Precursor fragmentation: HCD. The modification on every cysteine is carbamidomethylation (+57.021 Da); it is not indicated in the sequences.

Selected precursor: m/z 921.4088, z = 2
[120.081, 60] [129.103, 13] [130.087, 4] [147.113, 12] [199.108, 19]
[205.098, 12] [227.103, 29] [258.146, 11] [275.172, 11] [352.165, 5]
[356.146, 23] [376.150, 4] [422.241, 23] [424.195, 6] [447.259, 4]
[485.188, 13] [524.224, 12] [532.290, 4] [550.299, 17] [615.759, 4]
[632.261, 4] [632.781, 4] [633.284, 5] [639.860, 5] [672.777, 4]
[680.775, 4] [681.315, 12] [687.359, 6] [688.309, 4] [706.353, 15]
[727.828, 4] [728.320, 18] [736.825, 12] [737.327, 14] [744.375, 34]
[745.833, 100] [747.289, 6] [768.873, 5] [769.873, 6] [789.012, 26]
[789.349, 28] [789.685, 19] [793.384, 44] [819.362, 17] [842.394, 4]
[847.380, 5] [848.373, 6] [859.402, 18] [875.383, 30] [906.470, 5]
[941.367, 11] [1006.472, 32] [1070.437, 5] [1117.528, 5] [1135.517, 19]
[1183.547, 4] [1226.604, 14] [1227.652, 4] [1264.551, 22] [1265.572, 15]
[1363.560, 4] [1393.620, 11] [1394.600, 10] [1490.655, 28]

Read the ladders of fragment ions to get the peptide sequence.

Precursor: m/z 921.4088; charge: 2+; neutral mass: 1840.803 Da.

We read the y series from the C-terminus, starting from water plus a proton (19.018):
y1 147.113: +128.095 = K
y2 275.172: +128.059 = Q
y3 422.241: +147.069 = F
y4 550.299: +128.058 = Q
y5 687.359: +137.060 = H
y6 744.375: +57.016 = G
y7 859.402: +115.027 = D
y8 1006.472: +147.070 = F
y9 1135.517: +129.045 = E
y10 1264.551: +129.034 = E
y12 1490.655: +226.104 = a gap that could be E + P
From the last y ion to the whole peptide (MH+): 351.16 = a gap (residues unknown)

b-ion ladder, read starting at the N-terminus, from a single proton (1.007):
b2 205.098: +204.091 = a gap that could be F + G
b3 352.165: +147.067 = F

What the steps support is <204.091>F<226.104>EEFDGHQFQK; they leave the rest open.

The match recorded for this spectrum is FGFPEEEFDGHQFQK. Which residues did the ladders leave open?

204.091 Da is FG, whose residues add up to 204.090.
226.104 Da is PE, whose residues add up to 226.095.
Total: 1840.806 Da calculated, 1840.803 Da from the precursor.

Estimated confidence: 99%
Ions assigned:
| m/z | ion |
|---|---|
| 120.08 | immonium F |
| 129.10 | y1-H2O |
| 130.09 | y1-NH3 |
| 147.11 | y1 |
| 199.11 | internal PE-CO |
| 205.10 | b2 |
| 227.10 | internal PE |
| 258.15 | y2-NH3 |
| 275.17 | y2 |
| 352.17 | b3 |
| 356.15 | internal PEE |
| 422.24 | y3 |
| 485.19 | internal PEEE |
| 532.29 | y4-H2O |
| 550.30 | y4 |
| 632.26 | internal PEEEF |
| 632.78 | y10²⁺ |
| 633.28 | y10²⁺+i |
| 687.36 | y5 |
| 688.31 | y11-H2O²⁺ |
| 736.83 | y12-H2O²⁺ |
| 737.33 | y12-NH3²⁺ |
| 744.38 | y6 |
| 745.83 | y12²⁺ |
| 747.29 | internal PEEEFD |
| 819.36 | y13²⁺ |
| 859.40 | y7 |
| 1006.47 | y8 |
| 1135.52 | y9 |
| 1264.55 | y10 |
| 1393.62 | y11 |
| 1490.66 | y12 |